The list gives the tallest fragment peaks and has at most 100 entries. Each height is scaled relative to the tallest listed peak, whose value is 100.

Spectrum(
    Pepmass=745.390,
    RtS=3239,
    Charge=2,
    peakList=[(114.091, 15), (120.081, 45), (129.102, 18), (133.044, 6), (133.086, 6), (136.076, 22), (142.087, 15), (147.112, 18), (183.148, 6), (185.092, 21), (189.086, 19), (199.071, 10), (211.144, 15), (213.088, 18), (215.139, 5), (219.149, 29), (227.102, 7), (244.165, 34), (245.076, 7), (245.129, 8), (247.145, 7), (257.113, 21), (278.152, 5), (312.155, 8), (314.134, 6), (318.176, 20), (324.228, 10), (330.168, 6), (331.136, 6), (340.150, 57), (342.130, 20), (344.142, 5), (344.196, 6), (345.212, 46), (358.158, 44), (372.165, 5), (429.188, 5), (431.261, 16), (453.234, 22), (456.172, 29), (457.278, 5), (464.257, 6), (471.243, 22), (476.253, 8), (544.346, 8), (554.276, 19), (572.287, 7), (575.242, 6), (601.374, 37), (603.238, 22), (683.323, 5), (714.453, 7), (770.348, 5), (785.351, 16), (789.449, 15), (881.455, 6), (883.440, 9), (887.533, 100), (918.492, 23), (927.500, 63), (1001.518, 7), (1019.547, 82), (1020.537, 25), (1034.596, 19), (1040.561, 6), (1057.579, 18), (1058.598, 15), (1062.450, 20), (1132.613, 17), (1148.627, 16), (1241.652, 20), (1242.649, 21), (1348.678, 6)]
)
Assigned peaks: 147.112 (y1) | 244.165 (y2) | 345.212 (y3) | 476.253 (y4) | 789.449 (y7) | 918.492 (y8) | 1019.547 (y9) | 1132.613 (y10) | 1348.678 (y12) | 142.087 (b1) | 257.113 (b2) | 358.158 (b3) | 471.243 (b4) | 572.287 (b5) | 129.102 (y1-18) | 1001.518 (y9-18) | 340.150 (b3-18) | 453.234 (b4-18) | 554.276 (b5-18) | 683.323 (b6-18) | 770.348 (b7-18) | 883.440 (b8-18) | 114.091 (a1) | 330.168 (a3)
Call: [+42.0106]-VDTLTESIIMTPK [90%]
Mods: acetylation on the N-terminus
Molecular formula: C65H112N14O23S
Calculated mass: 1488.7745 Da
Intensity explained: 39%
Cleavages seen: 10 of 12
Protein's organism: Nezara viridula
Probable co-eluting peptide: DPENFPFVLLGNK (2+), giving 213.088 (b2) | 318.176 (y3) | 342.130 (b3) | 431.261 (y4) | 456.172 (b4) | 544.346 (y5) | 603.238 (b5) | 887.533 (y8) | 1034.596 (y9)

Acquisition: The origin of the sample is Nezara viridula. Digestion protease: trypsin. The instrument used was Q Exactive Plus.